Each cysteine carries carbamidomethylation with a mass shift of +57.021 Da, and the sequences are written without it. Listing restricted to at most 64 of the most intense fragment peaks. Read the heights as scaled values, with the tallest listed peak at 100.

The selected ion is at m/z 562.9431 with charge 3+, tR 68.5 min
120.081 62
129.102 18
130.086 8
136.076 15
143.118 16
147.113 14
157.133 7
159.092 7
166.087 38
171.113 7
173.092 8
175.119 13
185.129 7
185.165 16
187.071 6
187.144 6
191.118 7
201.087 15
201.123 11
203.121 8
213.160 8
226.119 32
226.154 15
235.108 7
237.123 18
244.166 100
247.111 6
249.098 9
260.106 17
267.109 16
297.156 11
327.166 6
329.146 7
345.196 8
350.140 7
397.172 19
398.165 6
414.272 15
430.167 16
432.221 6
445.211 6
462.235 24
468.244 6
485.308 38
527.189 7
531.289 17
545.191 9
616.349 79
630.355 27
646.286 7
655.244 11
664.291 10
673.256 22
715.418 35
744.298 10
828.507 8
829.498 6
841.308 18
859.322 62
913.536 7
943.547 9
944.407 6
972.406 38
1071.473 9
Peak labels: 147.113 -> y1 +K | 244.166 -> y2 +P | 414.272 -> y4 +GL | 485.308 -> y5 +A | 616.349 -> y6 +M | 715.418 -> y7 +V | 828.507 -> y8 +L | 267.109 -> b2 +EH | 430.167 -> b3 +Y | 673.256 -> b5 +DQ | 744.298 -> b6 +A | 859.322 -> b7 +D | 972.406 -> b8 +L | 1071.473 -> b9 +V | 129.102 -> y1-H2O | 130.086 -> y1-NH3 | 226.154 -> y2-H2O | 249.098 -> b2-H2O | 527.189 -> b4-H2O | 655.244 -> b5-H2O | 841.308 -> b7-H2O | 944.407 -> a8 | 143.118 -> internal GL-CO | 171.113 -> internal GL | 185.165 -> internal LV-CO | 187.071 -> internal AD | 213.160 -> internal LV | 260.106 -> internal MAG | 136.076 -> immonium Y
Possible peptides:
1) EHYDQADLVMAGLPK - 0.99
Modifications: none
Theoretical neutral mass: 1685.8083 Da
Precursor error: -0.5 ppm
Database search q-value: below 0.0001
From protein: Presqualene diphosphate synthase HpnD (hpnD, A0A3G8M1A2)
Residues: 228-242
Neutral mass: 1685.807 Da

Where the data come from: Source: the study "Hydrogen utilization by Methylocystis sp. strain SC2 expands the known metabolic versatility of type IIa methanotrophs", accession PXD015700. The sample was taken from Methylocystis hydrogenophila. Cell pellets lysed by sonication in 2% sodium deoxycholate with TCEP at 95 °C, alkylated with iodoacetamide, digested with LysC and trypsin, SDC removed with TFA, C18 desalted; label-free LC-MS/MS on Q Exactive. Recorded for this sample: strain: SC2; material: cells. Proteins were proteolysed with trypsin. Instrument used: Q Exactive.